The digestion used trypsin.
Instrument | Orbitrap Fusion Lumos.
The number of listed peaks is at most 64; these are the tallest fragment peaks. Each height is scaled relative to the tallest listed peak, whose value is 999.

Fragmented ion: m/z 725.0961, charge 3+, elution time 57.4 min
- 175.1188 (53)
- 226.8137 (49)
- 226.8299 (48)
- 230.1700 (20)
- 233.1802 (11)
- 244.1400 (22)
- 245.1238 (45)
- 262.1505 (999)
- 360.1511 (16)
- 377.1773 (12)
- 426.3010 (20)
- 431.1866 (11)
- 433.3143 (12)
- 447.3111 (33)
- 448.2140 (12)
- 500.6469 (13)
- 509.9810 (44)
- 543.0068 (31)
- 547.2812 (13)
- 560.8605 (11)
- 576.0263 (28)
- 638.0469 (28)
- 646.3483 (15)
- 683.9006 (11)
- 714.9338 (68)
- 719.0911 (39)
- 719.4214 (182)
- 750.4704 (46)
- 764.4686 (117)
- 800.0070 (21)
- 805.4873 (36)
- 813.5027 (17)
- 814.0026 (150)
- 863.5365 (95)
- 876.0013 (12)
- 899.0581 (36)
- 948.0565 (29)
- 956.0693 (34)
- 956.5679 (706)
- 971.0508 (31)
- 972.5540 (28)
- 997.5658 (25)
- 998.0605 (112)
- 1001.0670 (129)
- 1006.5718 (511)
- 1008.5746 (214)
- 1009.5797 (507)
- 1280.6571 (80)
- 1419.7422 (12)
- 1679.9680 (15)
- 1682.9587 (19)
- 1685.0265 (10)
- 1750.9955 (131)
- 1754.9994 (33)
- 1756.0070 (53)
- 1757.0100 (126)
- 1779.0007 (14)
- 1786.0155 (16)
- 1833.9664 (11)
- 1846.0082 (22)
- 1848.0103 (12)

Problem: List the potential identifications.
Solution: (+304.21)-K(+304.21)RPFYQVVVADSR 99%

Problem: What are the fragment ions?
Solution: {"y1": 175.1188, "y2-H2O": 244.1400, "y2-NH3": 245.1238, "y2": 262.1505, "y3-NH3": 360.1511, "y3": 377.1773, "y4-NH3": 431.1866, "b2^2": 447.3111, "y4": 448.2140, "y5": 547.2812, "b4-NH3^2": 560.8605, "y6": 646.3483, "b6^2": 714.9338, "parent-H2O^3": 719.0911, "parent-NH3^3": 719.4214, "b7^2": 764.4686, "b8-NH3^2": 805.4873, "b8^2": 814.0026, "b9^2": 863.5365, "b10^2": 899.0581, "b11-NH3^2": 948.0565, "b11^2": 956.5679, "y11": 1280.6571, "y12-NH3": 1419.7422}

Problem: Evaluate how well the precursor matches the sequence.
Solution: Referenced to the computed m/z of 725.0961, the error is 0.0 ppm.